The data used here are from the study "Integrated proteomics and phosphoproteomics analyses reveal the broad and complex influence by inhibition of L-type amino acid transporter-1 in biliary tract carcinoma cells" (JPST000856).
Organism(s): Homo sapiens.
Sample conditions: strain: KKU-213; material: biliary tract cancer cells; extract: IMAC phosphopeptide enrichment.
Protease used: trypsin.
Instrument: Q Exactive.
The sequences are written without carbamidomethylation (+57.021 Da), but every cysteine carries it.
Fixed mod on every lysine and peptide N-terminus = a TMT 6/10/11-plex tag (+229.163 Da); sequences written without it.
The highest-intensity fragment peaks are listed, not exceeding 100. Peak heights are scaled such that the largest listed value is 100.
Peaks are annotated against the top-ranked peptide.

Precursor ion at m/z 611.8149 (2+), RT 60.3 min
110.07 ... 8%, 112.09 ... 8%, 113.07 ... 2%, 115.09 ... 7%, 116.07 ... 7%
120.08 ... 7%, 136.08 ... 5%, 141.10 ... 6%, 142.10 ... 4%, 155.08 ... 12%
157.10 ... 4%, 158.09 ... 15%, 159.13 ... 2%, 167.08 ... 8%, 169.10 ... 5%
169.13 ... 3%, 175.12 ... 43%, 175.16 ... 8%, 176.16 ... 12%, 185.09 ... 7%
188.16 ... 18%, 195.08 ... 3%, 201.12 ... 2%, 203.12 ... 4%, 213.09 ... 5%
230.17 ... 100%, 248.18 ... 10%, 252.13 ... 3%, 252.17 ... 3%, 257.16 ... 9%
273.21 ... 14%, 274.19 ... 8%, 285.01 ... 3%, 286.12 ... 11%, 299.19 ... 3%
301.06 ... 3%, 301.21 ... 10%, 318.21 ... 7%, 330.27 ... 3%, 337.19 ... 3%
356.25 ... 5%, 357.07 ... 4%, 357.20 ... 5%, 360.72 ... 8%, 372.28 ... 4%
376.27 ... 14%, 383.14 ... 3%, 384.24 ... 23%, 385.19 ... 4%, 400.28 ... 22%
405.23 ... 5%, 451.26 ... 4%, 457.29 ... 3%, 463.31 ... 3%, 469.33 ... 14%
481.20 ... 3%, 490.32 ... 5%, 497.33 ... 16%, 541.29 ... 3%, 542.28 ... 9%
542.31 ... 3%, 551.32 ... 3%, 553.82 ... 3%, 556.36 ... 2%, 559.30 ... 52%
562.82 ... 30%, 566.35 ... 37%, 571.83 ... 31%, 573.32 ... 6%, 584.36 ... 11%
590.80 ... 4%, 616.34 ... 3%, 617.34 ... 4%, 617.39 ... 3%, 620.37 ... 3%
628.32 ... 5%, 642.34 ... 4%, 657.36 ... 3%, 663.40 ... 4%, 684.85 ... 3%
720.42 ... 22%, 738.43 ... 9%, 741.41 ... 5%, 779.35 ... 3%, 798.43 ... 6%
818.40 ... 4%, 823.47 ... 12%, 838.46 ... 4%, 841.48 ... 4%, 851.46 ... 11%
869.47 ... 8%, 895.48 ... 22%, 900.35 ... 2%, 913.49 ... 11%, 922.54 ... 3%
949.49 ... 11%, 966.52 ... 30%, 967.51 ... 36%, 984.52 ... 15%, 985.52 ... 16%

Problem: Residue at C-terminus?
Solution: Residue: arginine (R).

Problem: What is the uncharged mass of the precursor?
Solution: 1221.615 Da = 2 × (m/z − 1.00728).

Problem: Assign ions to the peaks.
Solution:
| m/z | ion |
|---|---|
| 175.12 | y1 +R |
| 274.19 | y2 +V |
| 405.23 | y3 +M |
| 559.30 | y5 +PG |
| 384.24 | b2 +PG |
| 497.33 | b3 +L |
| 818.40 | b6 +S(+79.97)PG |
| 158.09 | y1-NH3 |
| 257.16 | y2-NH3 |
| 542.28 | y5-NH3 |
| 628.32 | y6-H3PO4 |
| 741.41 | y7-H3PO4 |
| 798.43 | y8-H3PO4 |
| 566.35 | b4-H3PO4 |
| 663.40 | b5-H3PO4 |
| 720.42 | b6-H3PO4 |
| 851.46 | b7-H3PO4 |
| 356.25 | a2 |
| 469.33 | a3 |
| 562.82 | p-H3PO4²⁺ |
| 286.12 | internal PGM |
| 385.19 | internal PGMV |
| 112.09 | imm R-NH3 |
| 230.17 | tag ion |

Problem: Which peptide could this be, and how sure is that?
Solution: PGLS(+79.97)PGMVR
Certainty: firm, 99%

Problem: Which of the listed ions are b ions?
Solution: b2, b3 and b6.

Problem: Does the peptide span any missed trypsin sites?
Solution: Missed cleavages: none.

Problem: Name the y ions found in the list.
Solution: y1, y2, y3 and y5.